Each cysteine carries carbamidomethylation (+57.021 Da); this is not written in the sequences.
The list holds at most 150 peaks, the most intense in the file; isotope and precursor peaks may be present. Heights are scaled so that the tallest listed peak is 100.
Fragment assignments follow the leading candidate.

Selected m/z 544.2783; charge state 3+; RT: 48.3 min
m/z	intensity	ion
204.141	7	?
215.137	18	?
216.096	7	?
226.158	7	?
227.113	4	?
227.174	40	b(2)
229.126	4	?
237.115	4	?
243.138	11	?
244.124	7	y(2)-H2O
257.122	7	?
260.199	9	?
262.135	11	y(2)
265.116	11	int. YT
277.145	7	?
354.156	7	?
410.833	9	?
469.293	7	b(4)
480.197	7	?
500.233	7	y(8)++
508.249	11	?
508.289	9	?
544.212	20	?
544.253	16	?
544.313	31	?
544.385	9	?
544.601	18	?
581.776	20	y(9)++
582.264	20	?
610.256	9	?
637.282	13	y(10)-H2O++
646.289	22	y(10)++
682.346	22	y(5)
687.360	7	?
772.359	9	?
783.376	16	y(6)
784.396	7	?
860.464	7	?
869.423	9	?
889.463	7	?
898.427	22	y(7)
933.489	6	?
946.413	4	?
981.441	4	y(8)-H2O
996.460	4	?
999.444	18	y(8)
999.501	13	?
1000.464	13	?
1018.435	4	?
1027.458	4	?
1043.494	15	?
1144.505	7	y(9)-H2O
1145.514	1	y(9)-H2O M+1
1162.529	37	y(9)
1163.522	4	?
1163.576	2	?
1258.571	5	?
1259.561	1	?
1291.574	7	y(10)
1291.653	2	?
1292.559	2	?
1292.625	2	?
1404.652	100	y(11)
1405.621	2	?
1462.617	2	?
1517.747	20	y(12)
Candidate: LLLEYTDTKYEDK [very strong]
Calculated mass: 1629.8138 Da; Error: -0.4 ppm; Share of listed intensity explained: 51%; Backbone bonds with an ion: 9 of 12; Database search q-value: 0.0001; Observed mass: 1629.813 Da; Order taken from the database: K9-E11, D12-K13

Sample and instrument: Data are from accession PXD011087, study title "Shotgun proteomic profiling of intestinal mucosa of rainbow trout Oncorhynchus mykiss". The sample was sourced from Oncorhynchus mykiss. The sample: material: posterior intestinal mucosa; treatment: mock exposure (sterile tryptic soya broth); time: 3 days post exposure; extract: FASP tryptic digest. Digest: trypsin. The peptides were measured on TripleTOF 5600.